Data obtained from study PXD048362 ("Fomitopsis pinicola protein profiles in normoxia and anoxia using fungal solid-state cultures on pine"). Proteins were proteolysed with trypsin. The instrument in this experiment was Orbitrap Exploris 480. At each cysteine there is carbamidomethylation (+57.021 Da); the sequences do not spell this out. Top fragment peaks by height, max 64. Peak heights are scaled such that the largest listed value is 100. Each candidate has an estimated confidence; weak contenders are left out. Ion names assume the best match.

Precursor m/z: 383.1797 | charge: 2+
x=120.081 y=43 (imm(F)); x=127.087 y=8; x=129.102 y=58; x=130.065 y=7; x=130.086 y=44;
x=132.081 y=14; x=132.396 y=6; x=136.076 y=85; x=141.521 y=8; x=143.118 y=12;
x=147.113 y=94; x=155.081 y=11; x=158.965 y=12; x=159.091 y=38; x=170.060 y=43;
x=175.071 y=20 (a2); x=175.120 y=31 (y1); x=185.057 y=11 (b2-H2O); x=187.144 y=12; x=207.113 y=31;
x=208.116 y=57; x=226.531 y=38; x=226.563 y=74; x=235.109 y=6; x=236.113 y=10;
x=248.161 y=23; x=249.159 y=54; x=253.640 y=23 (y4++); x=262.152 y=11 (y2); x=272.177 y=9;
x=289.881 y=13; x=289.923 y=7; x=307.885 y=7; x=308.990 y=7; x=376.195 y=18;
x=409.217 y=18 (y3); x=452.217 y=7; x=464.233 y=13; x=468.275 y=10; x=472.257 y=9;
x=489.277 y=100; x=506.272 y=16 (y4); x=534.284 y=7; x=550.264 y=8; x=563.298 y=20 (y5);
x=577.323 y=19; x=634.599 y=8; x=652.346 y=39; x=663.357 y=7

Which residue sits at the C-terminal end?
Arginine, R.

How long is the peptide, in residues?
7 residues in total.

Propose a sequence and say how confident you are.
1. DSGPFSR: very high

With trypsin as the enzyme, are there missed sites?
Count: 0.

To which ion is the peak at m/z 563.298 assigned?
The identity of the m/z 563.298 peak is y5: the last 5 residues (GPFSR), charge 1+.